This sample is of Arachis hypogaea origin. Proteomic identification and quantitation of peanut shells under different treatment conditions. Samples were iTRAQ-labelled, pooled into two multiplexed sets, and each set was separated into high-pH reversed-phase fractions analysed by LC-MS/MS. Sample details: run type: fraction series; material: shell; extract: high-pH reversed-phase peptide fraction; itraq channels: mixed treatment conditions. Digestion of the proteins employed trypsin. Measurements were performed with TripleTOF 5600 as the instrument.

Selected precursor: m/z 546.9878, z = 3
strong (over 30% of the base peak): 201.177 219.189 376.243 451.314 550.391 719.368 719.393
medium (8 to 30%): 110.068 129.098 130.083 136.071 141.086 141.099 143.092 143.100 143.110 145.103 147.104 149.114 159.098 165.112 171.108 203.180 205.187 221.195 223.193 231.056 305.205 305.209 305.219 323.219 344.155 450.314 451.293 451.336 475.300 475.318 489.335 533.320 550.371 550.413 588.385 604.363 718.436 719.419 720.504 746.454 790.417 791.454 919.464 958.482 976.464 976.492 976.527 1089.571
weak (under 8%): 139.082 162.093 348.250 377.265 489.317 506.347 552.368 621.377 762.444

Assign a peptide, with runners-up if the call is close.
[iTRAQ8plex]-AIDN[Deamidated]AEGLVK[iTRAQ8plex] (99%)

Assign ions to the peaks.
451.314: y1, 376.243: b1, 719.393: b4, 550.391: y2, 790.417: b5, 976.492: b7, 604.363: b3, 919.464: b6, 489.335: b2, 720.504: y4, 1089.571: b8, 958.482: b7-H2O, 348.250: a1

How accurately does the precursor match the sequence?
Error in ppm: -2.1 (calculated m/z 546.9889).

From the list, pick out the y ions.
y1, y2 and y4.

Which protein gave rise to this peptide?
Dihydrolipoyl dehydrogenase (Ahy_B01g055422, A0A445AW73), residues 432 to 441 (other genes whose proteins hold it: 1).